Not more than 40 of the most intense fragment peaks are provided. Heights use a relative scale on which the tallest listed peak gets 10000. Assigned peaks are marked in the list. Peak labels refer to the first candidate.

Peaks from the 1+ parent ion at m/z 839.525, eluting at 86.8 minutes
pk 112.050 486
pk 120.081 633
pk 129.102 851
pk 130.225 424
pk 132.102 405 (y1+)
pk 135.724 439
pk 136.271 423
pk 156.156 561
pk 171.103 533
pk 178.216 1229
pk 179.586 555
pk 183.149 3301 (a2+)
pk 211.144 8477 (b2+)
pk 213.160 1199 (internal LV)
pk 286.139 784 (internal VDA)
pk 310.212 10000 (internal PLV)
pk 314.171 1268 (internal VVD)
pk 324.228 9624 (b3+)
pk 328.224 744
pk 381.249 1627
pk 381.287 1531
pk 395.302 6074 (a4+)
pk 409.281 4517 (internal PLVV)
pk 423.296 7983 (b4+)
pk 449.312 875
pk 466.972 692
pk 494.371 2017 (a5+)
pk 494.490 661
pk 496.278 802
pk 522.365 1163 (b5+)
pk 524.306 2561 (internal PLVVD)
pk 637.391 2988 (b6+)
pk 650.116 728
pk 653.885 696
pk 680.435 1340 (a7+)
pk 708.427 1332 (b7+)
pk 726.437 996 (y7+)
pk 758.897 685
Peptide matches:
1. LPLVVDAI: 0.99
Mods: none
Elemental formula: C40H70N8O11
Monoisotopic mass: 838.5164 Da
Bonds covered: 7 of 7
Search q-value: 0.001
Taxon: Homo sapiens
Precursor neutral mass: 838.518 Da

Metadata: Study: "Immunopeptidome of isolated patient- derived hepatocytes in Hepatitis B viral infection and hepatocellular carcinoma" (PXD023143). Sample from Homo sapiens. The sample: extract: HLA-I bound peptides (immunoprecipitation). Data were acquired on peptides that had not been treated with a protease. Instrument and fragmentation method: Orbitrap Fusion Lumos, HCD.